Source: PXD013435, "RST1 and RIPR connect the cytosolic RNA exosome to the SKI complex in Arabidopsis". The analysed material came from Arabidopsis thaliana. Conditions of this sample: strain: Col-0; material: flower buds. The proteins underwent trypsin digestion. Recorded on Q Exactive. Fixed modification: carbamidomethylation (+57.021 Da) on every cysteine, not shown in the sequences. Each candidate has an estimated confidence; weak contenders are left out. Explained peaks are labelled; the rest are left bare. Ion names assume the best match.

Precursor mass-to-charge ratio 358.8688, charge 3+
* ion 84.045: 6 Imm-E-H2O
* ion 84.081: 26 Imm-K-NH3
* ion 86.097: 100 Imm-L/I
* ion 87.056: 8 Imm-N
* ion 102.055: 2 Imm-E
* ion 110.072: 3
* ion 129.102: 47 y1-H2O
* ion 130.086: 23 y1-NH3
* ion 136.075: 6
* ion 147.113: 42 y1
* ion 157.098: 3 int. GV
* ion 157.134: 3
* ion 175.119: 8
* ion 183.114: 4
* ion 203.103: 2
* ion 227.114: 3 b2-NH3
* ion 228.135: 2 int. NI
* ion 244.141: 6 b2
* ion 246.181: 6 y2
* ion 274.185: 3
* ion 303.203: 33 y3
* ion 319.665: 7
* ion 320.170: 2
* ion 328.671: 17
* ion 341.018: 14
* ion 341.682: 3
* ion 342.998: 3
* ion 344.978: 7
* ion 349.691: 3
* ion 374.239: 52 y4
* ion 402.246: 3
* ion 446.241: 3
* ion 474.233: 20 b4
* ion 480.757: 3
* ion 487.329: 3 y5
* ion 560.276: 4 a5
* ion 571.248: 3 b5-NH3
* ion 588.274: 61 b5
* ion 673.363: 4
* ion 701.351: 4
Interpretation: SRTENIAGVK
Estimated probability: 99%
PTMs: none | Mass error: +1.5 ppm | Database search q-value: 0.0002 | Protein match: V-type proton ATPase subunit D (VHA-D, Q9XGM1) | Protein positions: 98-107 | Taxon: Arabidopsis thaliana | Neutral mass: 1073.585 Da